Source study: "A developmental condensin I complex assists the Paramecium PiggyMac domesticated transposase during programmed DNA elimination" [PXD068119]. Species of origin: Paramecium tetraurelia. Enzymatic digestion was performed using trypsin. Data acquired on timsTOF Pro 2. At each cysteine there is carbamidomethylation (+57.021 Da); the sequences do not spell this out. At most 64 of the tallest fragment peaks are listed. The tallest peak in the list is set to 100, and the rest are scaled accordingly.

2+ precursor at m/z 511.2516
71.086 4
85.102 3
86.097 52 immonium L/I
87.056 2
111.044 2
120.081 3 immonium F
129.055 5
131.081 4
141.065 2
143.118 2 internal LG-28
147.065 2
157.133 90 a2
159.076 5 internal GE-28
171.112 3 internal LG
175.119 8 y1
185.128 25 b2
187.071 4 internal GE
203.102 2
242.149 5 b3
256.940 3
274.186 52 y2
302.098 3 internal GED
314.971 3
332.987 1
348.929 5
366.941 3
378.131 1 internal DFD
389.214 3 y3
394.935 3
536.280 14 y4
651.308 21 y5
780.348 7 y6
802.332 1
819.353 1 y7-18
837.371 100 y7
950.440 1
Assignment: ALGEDFDVR
Posterior probability: 99%
Could also be: none in contention
Elemental formula: C44H68N12O16
Theoretical neutral mass: 1020.4876 Da
Matched intensity: 90%
Bonds covered: 7 of 8
Species: Paramecium tetraurelia
Observed mass: 1020.489 Da
Stretches of unproven order: A1-L2